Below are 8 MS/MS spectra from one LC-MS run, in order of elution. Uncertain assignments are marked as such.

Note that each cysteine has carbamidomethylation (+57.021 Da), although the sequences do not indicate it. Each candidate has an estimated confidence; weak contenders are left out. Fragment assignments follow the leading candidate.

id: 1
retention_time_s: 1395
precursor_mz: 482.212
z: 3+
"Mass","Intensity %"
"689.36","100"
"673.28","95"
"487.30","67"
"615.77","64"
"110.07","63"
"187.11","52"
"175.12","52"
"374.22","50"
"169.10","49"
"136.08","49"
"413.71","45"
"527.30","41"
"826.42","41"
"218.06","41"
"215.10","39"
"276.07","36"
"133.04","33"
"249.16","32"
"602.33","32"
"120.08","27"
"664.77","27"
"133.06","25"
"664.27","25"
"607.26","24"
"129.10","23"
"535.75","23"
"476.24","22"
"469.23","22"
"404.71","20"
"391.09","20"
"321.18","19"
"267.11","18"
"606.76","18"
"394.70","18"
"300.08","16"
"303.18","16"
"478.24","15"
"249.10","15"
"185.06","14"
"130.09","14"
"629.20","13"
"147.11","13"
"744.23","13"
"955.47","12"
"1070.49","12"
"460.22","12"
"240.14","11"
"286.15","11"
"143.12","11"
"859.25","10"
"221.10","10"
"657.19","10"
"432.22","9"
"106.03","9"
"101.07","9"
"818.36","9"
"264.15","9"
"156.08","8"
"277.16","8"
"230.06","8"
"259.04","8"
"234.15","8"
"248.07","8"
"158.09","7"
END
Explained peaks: {"imm(Q)": 101.07, "imm(H)": 110.07, "imm(C(cam))": 133.04, "y1-NH3": 158.09, "y1": 175.12, "a2": 187.11, "b2": 215.10, "int(DC-CO)": 248.07, "int(Q[Deamidated]H)": 267.11, "int(DC)": 276.07, "y2-NH3": 286.15, "y2": 303.18, "y3": 374.22, "int(DCD)": 391.09, "y7-H2O²⁺": 404.71, "y7²⁺": 413.71, "y8-H2O²⁺": 469.23, "y8²⁺": 478.24, "y4": 487.30, "y9²⁺": 535.75, "y5": 602.33, "y10-H2O²⁺": 606.76, "y10-NH3²⁺": 607.26, "y10²⁺": 615.77, "y11-H2O²⁺": 664.27, "y11-NH3²⁺": 664.77, "y11²⁺": 673.28, "y6": 689.36, "y7": 826.42, "y8": 955.47, "y9": 1070.49}
Possible peptides:
1) VDCDQ[Deamidated]HSDIAQR, 0.99
Elemental formula: C56H89N19O24S; Bond coverage: 11 of 11; From protein: Endoplasmic reticulum resident protein 44 (ERP44, Q9BS26); Neutral mass: 1443.614 Da

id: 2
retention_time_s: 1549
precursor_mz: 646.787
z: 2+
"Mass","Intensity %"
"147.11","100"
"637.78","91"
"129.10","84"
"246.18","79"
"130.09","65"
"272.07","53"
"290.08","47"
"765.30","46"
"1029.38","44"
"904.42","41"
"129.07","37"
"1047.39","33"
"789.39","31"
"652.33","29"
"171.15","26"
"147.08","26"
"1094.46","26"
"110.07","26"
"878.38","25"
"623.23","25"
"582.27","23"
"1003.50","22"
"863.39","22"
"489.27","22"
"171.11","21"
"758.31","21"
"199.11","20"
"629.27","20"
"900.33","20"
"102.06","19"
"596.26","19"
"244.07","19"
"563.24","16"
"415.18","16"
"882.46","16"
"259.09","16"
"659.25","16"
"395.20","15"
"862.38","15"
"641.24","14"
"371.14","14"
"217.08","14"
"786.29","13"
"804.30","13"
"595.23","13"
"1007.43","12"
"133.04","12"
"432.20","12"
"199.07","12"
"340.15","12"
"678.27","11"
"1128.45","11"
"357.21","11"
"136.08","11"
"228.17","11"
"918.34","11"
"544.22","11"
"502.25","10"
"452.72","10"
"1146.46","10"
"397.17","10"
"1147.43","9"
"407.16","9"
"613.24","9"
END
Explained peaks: {"a1": 102.06, "imm(H)": 110.07, "y1-H2O": 129.10, "y1-NH3": 130.09, "imm(C(cam))": 133.04, "imm(Y)": 136.08, "y1": 147.11, "y2-H2O": 228.17, "y2": 246.18, "b2-H2O": 272.07, "b2": 290.08, "y3-H2O": 357.21, "b3-H2O": 371.14, "y6²⁺": 395.20, "int(YNE)": 407.16, "y7²⁺": 452.72, "y4": 489.27, "y8²⁺": 502.25, "int(HYNE)": 544.22, "y9²⁺": 582.27, "a5": 613.24, "b5-H2O": 623.23, "precursor-H2O²⁺": 637.78, "b5": 641.24, "y5": 652.33, "b6-H2O": 786.29, "y6": 789.39, "b6": 804.30, "b7-H2O": 900.33, "y7": 904.42, "b7": 918.34, "y8": 1003.50, "b8-H2O": 1029.38, "b8": 1047.39, "b9-H2O": 1128.45, "b9": 1146.46}
Possible peptides:
1) Q[Deamidated]CVDHYNEVK, 0.99
Elemental formula: C54H81N15O20S; Bond coverage: 9 of 9; From protein: NADH dehydrogenase [ubiquinone] 1 alpha subcomplex subunit 10, mitochondrial (NDUFA10, O95299); Neutral mass: 1291.559 Da

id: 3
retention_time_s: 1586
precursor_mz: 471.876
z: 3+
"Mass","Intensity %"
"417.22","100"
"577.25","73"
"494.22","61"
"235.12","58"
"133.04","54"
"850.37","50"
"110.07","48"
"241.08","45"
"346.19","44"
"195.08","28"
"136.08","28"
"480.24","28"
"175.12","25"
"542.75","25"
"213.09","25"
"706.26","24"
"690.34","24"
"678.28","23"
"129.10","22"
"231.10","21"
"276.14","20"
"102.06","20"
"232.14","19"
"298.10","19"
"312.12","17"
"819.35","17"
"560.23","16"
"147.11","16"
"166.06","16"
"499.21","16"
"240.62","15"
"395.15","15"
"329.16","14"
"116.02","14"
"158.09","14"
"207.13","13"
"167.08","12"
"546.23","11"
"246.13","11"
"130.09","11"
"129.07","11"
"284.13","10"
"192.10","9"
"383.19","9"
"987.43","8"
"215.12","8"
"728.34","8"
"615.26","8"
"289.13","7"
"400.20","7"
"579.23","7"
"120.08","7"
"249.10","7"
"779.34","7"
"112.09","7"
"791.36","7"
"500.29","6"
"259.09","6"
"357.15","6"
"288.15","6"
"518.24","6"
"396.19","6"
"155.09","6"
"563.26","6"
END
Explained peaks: {"a1": 102.06, "imm(H)": 110.07, "imm(R-NH3)": 112.09, "imm(C(cam))": 133.04, "y1-NH3": 158.09, "y1": 175.12, "int(PH-CO)": 207.13, "y2-NH3": 215.12, "a2": 231.10, "y2": 232.14, "int(PH)": 235.12, "b2-H2O": 241.08, "b2": 259.09, "y5²⁺": 289.13, "int(HC)": 298.10, "b3-H2O": 312.12, "y3-NH3": 329.16, "y3": 346.19, "int(PHC)": 395.15, "y4-NH3": 400.20, "y4": 417.22, "y8²⁺": 494.22, "y9²⁺": 542.75, "b5-H2O": 546.23, "y5-NH3": 560.23, "y5": 577.25, "y6": 690.34, "b6-H2O": 706.26, "b7-H2O": 819.35, "y7": 850.37, "y8": 987.43}
Possible peptides:
1) EQ[Deamidated]APHCICANGR, 0.99
Elemental formula: C55H88N20O20S2; Bond coverage: 10 of 11; From protein: Alpha-2-macroglobulin (A2M, P01023); Neutral mass: 1412.606 Da

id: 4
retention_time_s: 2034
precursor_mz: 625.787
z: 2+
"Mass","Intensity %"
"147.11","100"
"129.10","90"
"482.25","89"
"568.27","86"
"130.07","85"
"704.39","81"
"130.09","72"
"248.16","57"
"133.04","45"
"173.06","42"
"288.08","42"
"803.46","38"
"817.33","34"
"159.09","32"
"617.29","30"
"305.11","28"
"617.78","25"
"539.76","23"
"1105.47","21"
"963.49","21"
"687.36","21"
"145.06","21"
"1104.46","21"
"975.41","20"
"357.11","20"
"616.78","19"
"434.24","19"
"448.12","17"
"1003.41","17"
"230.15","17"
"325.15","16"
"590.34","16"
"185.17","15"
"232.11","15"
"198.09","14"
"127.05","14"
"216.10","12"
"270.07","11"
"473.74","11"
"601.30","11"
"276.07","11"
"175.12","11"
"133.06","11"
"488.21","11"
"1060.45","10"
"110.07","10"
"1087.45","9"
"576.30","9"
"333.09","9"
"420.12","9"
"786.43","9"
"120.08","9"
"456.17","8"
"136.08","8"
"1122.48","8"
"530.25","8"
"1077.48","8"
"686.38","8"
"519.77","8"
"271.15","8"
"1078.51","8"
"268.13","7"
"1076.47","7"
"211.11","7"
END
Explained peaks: {"y1-H2O": 129.10, "y1-NH3": 130.09, "imm(C(cam))": 133.04, "a2": 145.06, "y1": 147.11, "imm(W)": 159.09, "b2": 173.06, "y2-H2O": 230.15, "y2": 248.16, "b3-H2O": 270.07, "int(NR)": 271.15, "int(DC)": 276.07, "b3": 288.08, "int(GDC)": 333.09, "a4": 420.12, "y3": 434.24, "b4": 448.12, "y7-NH3²⁺": 473.74, "y7²⁺": 482.25, "y8²⁺": 539.76, "y9²⁺": 568.27, "y4": 590.34, "precursor-H2O²⁺": 616.78, "y5-H2O": 686.38, "y5-NH3": 687.36, "y5": 704.39, "y6-NH3": 786.43, "y6": 803.46, "b7": 817.33, "y7": 963.49, "a8": 975.41, "b8": 1003.41, "a9": 1076.47, "y8": 1078.51, "b9": 1104.46, "b9 isotope": 1105.47}
Possible peptides:
1) DGDCVNRWTK, 0.99
Elemental formula: C51H79N17O18S; Bond coverage: 9 of 9; From protein: Mevalonate kinase (MVK, Q03426); Neutral mass: 1249.559 Da

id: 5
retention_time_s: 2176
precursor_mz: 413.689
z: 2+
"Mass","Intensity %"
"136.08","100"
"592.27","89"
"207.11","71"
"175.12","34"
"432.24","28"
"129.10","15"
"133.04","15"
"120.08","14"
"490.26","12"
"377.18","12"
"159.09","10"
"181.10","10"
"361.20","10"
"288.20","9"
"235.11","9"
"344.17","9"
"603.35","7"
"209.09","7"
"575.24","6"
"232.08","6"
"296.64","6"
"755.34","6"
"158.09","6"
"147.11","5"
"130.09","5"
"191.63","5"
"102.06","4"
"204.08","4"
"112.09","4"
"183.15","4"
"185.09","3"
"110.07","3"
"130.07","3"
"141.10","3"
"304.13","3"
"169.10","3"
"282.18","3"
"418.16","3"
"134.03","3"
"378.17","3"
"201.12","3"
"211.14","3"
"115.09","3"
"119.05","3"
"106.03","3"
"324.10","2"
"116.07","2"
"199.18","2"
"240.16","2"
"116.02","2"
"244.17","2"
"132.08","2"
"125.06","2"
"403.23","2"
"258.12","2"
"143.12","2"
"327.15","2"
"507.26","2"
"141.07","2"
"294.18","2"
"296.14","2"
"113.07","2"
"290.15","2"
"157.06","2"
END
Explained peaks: {"imm(R-NH3)": 112.09, "imm(C(cam))": 133.04, "imm(Y)": 136.08, "y1-NH3": 158.09, "imm(W)": 159.09, "y1": 175.12, "int(CA-CO)": 204.08, "a2": 207.11, "int(CA)": 232.08, "b2": 235.11, "int(AW)": 258.12, "y4²⁺": 296.64, "int(YC)": 324.10, "y2-NH3": 344.17, "y2": 361.20, "y5²⁺": 378.17, "int(CAW)": 418.16, "y3": 432.24, "y4-NH3": 575.24, "y4": 592.27, "y5": 755.34}
Possible peptides:
1) AYCAWR, 0.99
Elemental formula: C37H51N11O9S; Bond coverage: 5 of 5; From protein: Inactive C-alpha-formylglycine-generating enzyme 2 (SUMF2, Q8NBJ7); Neutral mass: 825.363 Da

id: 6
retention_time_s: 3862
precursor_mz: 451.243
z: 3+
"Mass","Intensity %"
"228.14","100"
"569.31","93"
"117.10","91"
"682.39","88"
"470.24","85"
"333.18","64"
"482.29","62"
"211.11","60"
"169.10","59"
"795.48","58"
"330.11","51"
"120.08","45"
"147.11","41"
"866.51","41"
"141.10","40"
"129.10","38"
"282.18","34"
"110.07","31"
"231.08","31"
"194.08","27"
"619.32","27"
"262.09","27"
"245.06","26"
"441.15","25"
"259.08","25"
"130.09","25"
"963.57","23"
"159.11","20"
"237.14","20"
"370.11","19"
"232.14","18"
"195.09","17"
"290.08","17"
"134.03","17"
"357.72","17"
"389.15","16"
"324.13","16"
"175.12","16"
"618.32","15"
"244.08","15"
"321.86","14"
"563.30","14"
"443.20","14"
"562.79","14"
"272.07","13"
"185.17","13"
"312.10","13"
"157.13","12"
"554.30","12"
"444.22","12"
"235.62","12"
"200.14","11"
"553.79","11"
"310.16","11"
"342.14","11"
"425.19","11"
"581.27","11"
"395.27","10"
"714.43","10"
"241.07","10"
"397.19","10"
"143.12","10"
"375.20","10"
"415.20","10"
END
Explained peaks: {"imm(H)": 110.07, "y1-H2O": 129.10, "y1-NH3": 130.09, "y1": 147.11, "b2-H2O": 211.11, "y4²⁺": 235.62, "int(PAL)": 282.18, "y9³⁺": 321.86, "int(HGE)": 324.13, "y3": 333.18, "b3": 389.15, "int(PALI)": 395.27, "y4": 470.24, "y9²⁺": 482.29, "y10-NH3²⁺": 553.79, "y5": 569.31, "y11-NH3²⁺": 618.32, "y6": 682.39, "y7": 795.48, "y8": 866.51, "y9": 963.57}
Possible peptides:
1) VQ[Deamidated]CPALIVHGEK, 0.90
2) VQCPALIVHGEK via the M+1 peak, 0.10
The extra dalton could be deamidation or an isotope peak.
Elemental formula: C59H98N16O18S; Bond coverage: 8 of 11; From protein: Serine hydrolase BPHL (BPHL, Q86WA6); Neutral mass: 1350.707 Da

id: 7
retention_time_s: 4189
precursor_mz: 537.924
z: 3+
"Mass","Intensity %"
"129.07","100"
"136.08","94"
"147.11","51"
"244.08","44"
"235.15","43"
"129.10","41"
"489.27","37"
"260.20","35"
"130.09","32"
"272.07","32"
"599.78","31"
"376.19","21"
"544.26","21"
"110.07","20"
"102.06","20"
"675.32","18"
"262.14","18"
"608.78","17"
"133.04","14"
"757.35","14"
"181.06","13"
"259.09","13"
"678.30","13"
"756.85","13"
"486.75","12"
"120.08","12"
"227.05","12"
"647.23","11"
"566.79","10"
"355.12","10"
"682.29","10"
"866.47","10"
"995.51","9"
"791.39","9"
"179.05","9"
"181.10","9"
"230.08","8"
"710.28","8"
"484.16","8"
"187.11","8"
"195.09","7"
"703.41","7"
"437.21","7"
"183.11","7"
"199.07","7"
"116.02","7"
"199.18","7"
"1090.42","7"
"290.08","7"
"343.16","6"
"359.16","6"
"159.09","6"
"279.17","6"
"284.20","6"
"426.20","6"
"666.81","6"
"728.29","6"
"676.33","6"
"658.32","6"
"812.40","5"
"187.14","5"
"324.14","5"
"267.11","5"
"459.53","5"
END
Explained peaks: {"imm(E)": 102.06, "imm(H)": 110.07, "y1-H2O": 129.10, "y1-NH3": 130.09, "imm(C(cam))": 133.04, "imm(Y)": 136.08, "y1": 147.11, "a2": 235.15, "y2": 260.20, "int(INN[Deamidated])": 343.16, "int(CGH)": 355.12, "int(CGHE)": 484.16, "y4": 489.27, "y9²⁺": 566.79, "y11-NH3²⁺": 666.81, "y11²⁺": 675.32, "y6": 703.41, "b6-H2O": 728.29, "y12²⁺": 756.85, "y12²⁺ isotope": 757.35, "y7": 866.47, "y8": 995.51}
Possible peptides:
1) VYCGHEYTINN[Deamidated]LK, 0.60
2) VYCGHEYTIN[Deamidated]NLK, 0.35
The doubt is over which residue is modified.
From protein: Hydroxyacylglutathione hydrolase, mitochondrial (HAGH, Q16775); Neutral mass: 1610.750 Da

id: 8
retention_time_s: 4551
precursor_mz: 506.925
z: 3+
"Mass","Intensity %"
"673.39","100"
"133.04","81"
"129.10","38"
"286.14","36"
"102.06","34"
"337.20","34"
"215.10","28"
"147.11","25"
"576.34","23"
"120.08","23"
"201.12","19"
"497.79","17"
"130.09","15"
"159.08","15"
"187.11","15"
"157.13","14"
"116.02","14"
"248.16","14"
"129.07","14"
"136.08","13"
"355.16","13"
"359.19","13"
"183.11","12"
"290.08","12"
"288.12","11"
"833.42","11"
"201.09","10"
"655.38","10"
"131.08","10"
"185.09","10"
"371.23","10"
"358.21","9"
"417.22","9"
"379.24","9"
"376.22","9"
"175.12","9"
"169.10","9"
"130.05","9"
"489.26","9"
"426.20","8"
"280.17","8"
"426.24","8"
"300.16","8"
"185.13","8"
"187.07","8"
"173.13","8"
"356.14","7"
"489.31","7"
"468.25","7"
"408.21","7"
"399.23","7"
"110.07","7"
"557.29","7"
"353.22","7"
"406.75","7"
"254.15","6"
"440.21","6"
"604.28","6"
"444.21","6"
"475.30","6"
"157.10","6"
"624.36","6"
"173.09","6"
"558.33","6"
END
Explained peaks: {"imm(E)": 102.06, "y1-H2O": 129.10, "y1-NH3": 130.09, "int(SA-CO)": 131.08, "imm(C(cam))": 133.04, "y1": 147.11, "int(PS-CO)": 157.10, "int(AI-CO)": 157.13, "int(SA)": 159.08, "int(AE-CO)": 173.09, "int(IS-CO)": 173.13, "int(IS-H2O)": 183.11, "int(PS)": 185.09, "int(AI)": 185.13, "int(DA)": 187.07, "a2": 187.11, "int(AE)": 201.09, "int(IS)": 201.12, "b2": 215.10, "y2": 248.16, "b3": 286.14, "int(SAE)": 288.12, "int(EC)": 290.08, "int(DAI)": 300.16, "y6²⁺": 337.20, "y3-H2O": 358.21, "y3-NH3": 359.19, "a4": 371.23, "y3": 376.22, "b4": 399.23, "y7-H2O²⁺": 408.21, "y7²⁺": 417.22, "int(PSLQ)": 426.24, "b5-H2O": 468.25, "y4": 489.31, "b6": 557.29, "y5-H2O": 558.33, "y5": 576.34, "y6-H2O": 655.38, "y6": 673.39, "y7": 833.42}
Possible peptides:
1) VDAISAECPSLQTK, 0.99
Elemental formula: C63H107N17O24S; Bond coverage: 11 of 13; From protein: Acyl-coenzyme A synthetase ACSM5, mitochondrial (ACSM5, Q6NUN0); Neutral mass: 1517.753 Da

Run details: The sample material stems from Homo sapiens. Recorded for this sample: method: Q Exactive, LC-MS/MS. Enzyme used for proteolysis: trypsin. Which fragmentation method? HCD.